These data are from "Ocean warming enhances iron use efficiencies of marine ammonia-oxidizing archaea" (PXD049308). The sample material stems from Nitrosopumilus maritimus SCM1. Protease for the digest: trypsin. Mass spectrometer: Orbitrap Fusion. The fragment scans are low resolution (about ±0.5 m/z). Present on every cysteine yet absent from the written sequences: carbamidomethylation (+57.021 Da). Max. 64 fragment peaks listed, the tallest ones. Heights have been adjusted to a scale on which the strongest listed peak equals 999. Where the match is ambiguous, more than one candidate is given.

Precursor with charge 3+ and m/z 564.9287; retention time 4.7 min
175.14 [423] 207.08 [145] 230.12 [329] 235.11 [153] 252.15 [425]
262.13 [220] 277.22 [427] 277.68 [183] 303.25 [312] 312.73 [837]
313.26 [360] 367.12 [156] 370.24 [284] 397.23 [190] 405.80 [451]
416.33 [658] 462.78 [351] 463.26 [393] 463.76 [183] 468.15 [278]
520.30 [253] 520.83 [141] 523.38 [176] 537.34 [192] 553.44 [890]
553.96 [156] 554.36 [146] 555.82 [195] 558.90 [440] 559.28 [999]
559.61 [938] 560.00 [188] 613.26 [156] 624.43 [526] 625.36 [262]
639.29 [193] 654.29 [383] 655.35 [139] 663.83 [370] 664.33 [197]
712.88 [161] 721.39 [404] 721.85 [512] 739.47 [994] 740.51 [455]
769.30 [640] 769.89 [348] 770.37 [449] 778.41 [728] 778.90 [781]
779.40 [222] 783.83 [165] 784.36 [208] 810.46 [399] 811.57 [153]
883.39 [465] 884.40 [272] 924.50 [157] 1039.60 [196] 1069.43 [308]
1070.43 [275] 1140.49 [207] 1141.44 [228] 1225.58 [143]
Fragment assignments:
175.14	y1
252.15	b2
277.22	y4²⁺
303.25	y2
312.73	y5²⁺
367.12	b3
370.24	y6²⁺
405.80	y7²⁺
416.33	y3
462.78	y8²⁺
468.15	b4
520.30	y9²⁺
553.44	y4
559.28	precursor-H2O³⁺
613.26	y11²⁺
624.43	y5
625.36	y5 M+1
639.29	b12²⁺
654.29	b6
655.35	b6 M+1
663.83	y12²⁺
721.39	y13²⁺
739.47	y6
740.51	y6 M+1
769.30	b7
778.41	y14²⁺
810.46	y7
811.57	y7 M+1
883.39	b8
884.40	b8 M+1
924.50	y8
1039.60	y9
1069.43	b10
1140.49	b11
1225.58	y11
Peptide candidates:
  HNDTGEDNADAHLKR: near certain, 99%
Elemental formula: C67H105N25O27 | Error: +1.8 ppm | Share of listed intensity explained: 63% | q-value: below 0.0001 | Residues the ladder does not order: G5-E6